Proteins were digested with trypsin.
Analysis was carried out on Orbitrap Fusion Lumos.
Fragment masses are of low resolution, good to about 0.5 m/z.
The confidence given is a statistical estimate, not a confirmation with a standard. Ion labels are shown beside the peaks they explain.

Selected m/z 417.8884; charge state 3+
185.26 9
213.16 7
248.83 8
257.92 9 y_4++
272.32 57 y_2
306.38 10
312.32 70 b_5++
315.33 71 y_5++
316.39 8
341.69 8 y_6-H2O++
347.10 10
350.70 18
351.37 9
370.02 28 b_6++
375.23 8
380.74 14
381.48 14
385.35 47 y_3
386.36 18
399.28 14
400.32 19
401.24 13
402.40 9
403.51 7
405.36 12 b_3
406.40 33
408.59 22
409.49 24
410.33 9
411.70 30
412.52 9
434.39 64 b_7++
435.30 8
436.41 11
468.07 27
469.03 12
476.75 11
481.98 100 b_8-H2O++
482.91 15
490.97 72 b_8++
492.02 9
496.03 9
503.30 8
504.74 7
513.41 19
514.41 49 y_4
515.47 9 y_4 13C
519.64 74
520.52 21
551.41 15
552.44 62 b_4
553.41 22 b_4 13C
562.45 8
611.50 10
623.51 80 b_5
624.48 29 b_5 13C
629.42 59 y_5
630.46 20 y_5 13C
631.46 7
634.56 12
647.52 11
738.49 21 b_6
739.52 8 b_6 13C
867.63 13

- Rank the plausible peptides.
  RTFFADELPR (firm, 99%)